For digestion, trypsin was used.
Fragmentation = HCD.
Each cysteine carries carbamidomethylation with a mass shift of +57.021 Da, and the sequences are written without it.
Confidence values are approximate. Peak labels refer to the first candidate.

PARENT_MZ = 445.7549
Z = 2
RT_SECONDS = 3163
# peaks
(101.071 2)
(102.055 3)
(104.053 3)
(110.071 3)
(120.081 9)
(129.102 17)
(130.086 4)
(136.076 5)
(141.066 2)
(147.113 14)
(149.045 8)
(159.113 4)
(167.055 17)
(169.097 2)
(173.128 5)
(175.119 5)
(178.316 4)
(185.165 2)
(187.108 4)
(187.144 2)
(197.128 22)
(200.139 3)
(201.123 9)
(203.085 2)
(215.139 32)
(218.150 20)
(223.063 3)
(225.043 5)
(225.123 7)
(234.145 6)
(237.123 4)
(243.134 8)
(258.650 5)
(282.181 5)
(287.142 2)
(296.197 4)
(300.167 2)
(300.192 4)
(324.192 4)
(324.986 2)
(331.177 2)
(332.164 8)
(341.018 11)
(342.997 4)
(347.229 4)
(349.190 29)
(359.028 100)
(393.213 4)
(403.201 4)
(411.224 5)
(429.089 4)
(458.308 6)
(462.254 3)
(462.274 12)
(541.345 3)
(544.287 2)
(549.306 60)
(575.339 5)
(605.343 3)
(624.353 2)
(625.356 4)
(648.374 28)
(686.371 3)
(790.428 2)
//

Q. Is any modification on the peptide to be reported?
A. None to report.

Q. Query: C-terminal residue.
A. That is lysine (K).

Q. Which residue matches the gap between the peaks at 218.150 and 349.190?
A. Gap 131.040: methionine (M), residue mass 131.040.

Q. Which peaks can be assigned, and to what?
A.
147.113,y1
218.150,y2
349.190,y3
462.274,y4
549.306,y5
648.374,y6
243.134,b2
129.102,y1-H2O
130.086,y1-NH3
200.139,y2-H2O
201.123,y2-NH3
331.177,y3-H2O
332.164,y3-NH3
225.123,b2-H2O
324.192,b3-H2O
411.224,b4-H2O
102.055,a1
215.139,a2
159.113,int. VS-CO
169.097,int. VS-H2O
187.108,int. VS
203.085,int. MA
282.181,int. LVS-H2O
300.192,int. LVS
403.201,int. SIMA
104.053,Imm-M

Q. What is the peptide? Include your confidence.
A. ELVSIMAK (confidence 0.99)
Probably mixed in: GKGGPFSQLDLSK (3+, m/z 445.24): y2 234.145, b4 300.167, y3 347.229, y4 462.254, b6 544.287, y5 575.339, y7 790.428